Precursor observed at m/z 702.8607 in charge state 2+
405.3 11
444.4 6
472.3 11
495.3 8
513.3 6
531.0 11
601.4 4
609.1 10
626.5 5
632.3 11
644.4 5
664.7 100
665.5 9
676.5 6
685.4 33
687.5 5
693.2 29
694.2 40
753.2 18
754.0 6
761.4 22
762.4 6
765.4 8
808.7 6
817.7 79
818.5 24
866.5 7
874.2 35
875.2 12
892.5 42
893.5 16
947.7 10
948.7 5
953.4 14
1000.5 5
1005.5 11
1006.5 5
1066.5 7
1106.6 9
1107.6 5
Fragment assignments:
ion	m/z
y3 +TER	405.3
y5 +NI	632.3
y6 +E	761.4
y7 +M	892.5
y8 +L	1005.5
y9 +T	1106.6
b5	513.3
b6 +M	644.4
b9 +ENI	1000.5
y10-H2O++	609.1
b5-H2O	495.3
b6-H2O	626.5
precursor-H2O++	694.2
y6 M+1	762.4
y7 M+1	893.5
y8 M+1	1006.5
y9 M+1	1107.6
Top hit: LGQTLMENITER, probability 0.99
PTMs: none; Chemical formula: C58H101N17O21S; Monoisotopic mass: 1403.7079 Da; Error: -0.7 ppm; Matched intensity: 33%; Measured neutral mass: 1403.707 Da

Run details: Organism of origin: Magallana gigas. Digestion protease: trypsin. MS2 resolution: low (0.5 m/z tolerance).